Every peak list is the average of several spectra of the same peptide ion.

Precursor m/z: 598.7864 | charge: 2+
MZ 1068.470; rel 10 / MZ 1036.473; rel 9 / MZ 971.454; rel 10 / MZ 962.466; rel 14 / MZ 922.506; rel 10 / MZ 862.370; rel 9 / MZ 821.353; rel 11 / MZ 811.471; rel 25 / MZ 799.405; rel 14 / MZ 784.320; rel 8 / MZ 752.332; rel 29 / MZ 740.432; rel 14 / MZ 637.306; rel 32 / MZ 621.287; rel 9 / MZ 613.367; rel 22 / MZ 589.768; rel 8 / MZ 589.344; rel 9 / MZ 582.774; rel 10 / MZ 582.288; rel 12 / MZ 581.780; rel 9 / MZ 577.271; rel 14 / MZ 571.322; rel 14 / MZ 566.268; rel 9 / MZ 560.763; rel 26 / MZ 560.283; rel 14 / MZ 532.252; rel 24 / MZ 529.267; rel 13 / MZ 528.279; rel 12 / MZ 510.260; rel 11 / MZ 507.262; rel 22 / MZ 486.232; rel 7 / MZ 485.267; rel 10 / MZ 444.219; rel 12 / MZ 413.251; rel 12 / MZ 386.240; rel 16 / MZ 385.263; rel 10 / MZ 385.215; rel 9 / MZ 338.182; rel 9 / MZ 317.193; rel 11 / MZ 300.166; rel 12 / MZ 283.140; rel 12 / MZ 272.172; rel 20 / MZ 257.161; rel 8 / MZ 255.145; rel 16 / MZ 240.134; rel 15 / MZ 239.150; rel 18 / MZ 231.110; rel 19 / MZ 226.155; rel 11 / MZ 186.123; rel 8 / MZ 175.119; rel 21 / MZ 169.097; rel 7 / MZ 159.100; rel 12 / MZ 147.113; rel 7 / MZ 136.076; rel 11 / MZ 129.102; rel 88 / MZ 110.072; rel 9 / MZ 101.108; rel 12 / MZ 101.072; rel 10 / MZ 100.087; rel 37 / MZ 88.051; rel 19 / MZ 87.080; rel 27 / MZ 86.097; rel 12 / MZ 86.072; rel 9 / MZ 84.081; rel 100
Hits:
#1 KGNL(diox)DANNYR - 75%
#2 KGNI(diox)DANNYR - 20%
Annotation for the first candidate: {"84.081": "immonium K-NH3", "86.097": "immonium L/I", "101.108": "a1", "136.076": "immonium Y", "169.097": "b2-NH3", "175.119": "y1", "186.123": "b2", "272.172": "a3", "283.140": "b3-NH3", "300.166": "b3", "338.182": "y2", "566.268": "y4", "637.306": "y5", "752.332": "y6", "1068.470": "y9"}

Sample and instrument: Species of origin: Escherichia coli. The experiment used HCD for fragmentation.